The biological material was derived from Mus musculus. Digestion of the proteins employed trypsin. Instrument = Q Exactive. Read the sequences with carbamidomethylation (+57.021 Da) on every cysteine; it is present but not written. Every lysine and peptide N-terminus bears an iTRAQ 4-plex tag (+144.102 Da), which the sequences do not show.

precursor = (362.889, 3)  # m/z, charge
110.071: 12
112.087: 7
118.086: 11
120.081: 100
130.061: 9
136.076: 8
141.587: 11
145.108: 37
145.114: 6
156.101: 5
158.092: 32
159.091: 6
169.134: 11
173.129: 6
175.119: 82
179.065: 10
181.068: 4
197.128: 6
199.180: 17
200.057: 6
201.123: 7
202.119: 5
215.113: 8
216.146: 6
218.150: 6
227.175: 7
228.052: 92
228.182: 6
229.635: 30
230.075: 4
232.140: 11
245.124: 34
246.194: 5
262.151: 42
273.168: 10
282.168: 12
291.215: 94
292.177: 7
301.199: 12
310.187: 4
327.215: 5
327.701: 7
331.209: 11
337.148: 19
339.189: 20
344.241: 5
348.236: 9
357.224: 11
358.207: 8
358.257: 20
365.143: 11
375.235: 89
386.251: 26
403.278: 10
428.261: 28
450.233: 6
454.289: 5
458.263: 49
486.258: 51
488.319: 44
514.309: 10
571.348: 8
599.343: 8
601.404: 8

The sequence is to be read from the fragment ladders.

With m/z 362.889 and charge 3+, the precursor has a neutral mass of 1085.645 Da.

y ions read from the C-terminal end; the starting point is water plus a proton (19.018):
y1 175.119: +156.101 = R
y2 262.151: +87.032 = S
y3 375.235: +113.084 = L/I
y4 488.319: +113.084 = L/I
y5 601.404: +113.085 = L/I
Delta mass, final y ion to intact peptide (MH+): 485.25 = a gap that this step does not resolve

Reading the b ions from the N-terminus, with a proton (1.007) as the start:
b1 282.168: +281.161 = H with the terminal +144.10
b2 339.189: +57.021 = G
b3 486.258: +147.069 = F
b4 599.343: +113.085 = L/I

The matched peptide is HGFLILSR, calculated mass 1085.647 Da. Caveat: nothing in these steps tells L from I.

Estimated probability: 99%
Labelled peaks: 110.07 [immonium H] | 112.09 [immonium R-NH3] | 120.08 [immonium F] | 141.59 [b1 2+] | 145.11 [cleaved tag] | 158.09 [y1-NH3] | 173.13 [internal LS-CO] | 175.12 [y1] | 199.18 [internal LI-CO] | 201.12 [internal LS] | 227.18 [internal LI] | 245.12 [y2-NH3] | 262.15 [y2] | 282.17 [b1] | 339.19 [b2] | 357.22 [y3-H2O] | 358.21 [y3-NH3] | 375.24 [y3] | 458.26 [a3] | 486.26 [b3] | 488.32 [y4] | 571.35 [a4] | 599.34 [b4] | 601.40 [y5]